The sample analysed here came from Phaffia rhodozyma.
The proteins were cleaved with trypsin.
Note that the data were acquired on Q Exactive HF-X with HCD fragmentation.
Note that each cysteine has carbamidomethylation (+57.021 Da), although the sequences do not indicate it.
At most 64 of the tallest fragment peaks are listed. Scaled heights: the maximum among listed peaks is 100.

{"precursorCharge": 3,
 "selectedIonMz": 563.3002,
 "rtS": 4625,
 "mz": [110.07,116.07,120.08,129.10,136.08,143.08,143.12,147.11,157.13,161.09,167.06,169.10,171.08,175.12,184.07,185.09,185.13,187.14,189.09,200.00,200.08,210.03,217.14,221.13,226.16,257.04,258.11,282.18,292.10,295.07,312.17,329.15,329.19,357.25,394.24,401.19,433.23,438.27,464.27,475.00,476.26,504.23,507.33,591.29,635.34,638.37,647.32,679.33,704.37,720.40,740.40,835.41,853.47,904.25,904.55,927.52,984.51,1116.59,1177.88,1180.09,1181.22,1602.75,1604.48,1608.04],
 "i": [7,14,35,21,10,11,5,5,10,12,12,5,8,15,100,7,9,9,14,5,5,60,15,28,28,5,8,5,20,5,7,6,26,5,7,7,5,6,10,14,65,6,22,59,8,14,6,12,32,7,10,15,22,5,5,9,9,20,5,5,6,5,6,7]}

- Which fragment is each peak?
  120.08: F immonium
161.09: a2
171.08: b2-H2O
175.12: y1
189.09: b2
258.11: b3-H2O
282.18: int. PAI
312.17: y3-NH3
329.15: b4-H2O
329.19: y3
394.24: int. APKP
476.26: y4
507.33: int. PKPAI
591.29: y5
638.37: int. PKPAIM
704.37: y6
740.40: b8
835.41: y7
853.47: b9
984.51: b10
1116.59: y10

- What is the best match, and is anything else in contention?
  STSAPKPAIMIDFPGR (confidence 99%)

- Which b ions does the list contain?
  b2, b8, b9 and b10.

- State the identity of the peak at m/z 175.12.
  m/z 175.12 = y1; the last residue (R), charge 1+.